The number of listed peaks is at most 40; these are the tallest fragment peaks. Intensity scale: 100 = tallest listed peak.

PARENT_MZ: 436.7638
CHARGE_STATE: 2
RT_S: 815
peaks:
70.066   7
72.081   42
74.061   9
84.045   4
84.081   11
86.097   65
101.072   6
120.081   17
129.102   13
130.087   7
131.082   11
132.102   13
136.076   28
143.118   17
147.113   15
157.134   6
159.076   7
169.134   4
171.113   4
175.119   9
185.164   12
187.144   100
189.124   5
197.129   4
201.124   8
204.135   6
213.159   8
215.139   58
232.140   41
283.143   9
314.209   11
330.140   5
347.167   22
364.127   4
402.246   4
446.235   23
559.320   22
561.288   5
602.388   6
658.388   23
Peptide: TLVLVDGR [0.99]
Modified residues: none | Theoretical neutral mass: 871.5127 Da | Error: +0.4 ppm | Explained intensity: 68% | Bonds covered: 6 of 7 | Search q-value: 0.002 | Stretches of unproven order: T1-L2
Identified fragments: [(175.119, "y1"), (232.140, "y2"), (347.167, "y3"), (446.235, "y4"), (559.320, "y5"), (658.388, "y6"), (215.139, "b2"), (314.209, "b3"), (330.140, "y3-NH3"), (197.129, "b2-H2O"), (74.061, "a1"), (187.144, "a2"), (185.164, "internal LV-CO"), (213.159, "internal LV"), (72.081, "Imm-V"), (86.097, "Imm-L/I")]

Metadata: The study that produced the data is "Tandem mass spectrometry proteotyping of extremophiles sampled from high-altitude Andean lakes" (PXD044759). The sample: organism: unclassified Chromatiaceae bacterium; strain: isolate SS13; material: cells. The peptides result from digestion with trypsin. Spectrometer: Q Exactive HF.